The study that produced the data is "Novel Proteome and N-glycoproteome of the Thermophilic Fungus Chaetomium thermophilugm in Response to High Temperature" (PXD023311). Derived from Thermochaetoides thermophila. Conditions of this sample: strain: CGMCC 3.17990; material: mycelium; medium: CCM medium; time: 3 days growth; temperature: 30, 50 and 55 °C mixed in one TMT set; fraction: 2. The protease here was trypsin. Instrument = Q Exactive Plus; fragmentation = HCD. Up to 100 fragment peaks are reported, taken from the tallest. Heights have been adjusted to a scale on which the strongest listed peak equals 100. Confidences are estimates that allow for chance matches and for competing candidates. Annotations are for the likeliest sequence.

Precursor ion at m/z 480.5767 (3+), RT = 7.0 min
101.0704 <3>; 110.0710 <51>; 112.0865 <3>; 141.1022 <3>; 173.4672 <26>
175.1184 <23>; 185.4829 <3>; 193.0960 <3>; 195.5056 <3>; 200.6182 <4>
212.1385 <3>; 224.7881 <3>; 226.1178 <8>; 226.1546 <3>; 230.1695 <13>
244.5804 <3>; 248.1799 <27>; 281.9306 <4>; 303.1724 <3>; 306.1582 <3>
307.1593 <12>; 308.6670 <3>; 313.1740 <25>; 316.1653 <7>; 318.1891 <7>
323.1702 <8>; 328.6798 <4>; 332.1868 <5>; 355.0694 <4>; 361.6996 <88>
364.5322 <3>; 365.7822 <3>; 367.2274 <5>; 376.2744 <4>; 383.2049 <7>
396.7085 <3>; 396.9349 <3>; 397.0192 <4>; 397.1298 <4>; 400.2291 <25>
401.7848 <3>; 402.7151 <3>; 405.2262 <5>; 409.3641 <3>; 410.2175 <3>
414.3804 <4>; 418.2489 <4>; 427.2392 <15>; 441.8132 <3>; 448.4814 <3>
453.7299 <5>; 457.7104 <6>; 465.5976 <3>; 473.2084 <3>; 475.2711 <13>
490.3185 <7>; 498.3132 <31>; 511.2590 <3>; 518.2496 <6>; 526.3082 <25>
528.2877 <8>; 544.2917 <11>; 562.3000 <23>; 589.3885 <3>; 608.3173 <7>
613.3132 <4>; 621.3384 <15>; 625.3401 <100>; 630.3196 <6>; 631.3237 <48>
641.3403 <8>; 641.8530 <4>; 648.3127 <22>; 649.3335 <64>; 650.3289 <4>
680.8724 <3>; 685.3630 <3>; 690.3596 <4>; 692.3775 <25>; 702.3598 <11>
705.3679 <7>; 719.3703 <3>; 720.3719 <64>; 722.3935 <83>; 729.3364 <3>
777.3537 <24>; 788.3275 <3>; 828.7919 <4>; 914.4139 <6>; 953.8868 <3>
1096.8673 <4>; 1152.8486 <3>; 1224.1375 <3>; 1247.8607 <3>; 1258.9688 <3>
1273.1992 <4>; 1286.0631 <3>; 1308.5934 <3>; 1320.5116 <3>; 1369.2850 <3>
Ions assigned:
y1 +R	175.1184
y2 +M	306.1582
y3 +V	405.2262
y5 +NE	648.3127
y6 +E	777.3537
y7 +H	914.4139
y7++	457.7104
b4	427.2392
b5 +V	526.3082
b6++ +H	332.1868
b7++ +E	396.7085
b8++ +N	453.7299
b9++ +E	518.2496
b4-NH3	410.2175
a5	498.3132
imm H	110.0710
imm R-NH3	112.0865
Assignment: RGVNVHENEVMR
P(correct): 99%
Modifications: none; Elemental formula: C58H98N22O19S; Calculated monoisotopic mass: 1438.7099 Da; Mass error: -1.2 ppm; Explained intensity: 20%; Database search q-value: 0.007; Protein's organism: Chaetomium thermophilum; Order not shown by the fragments: R1-N4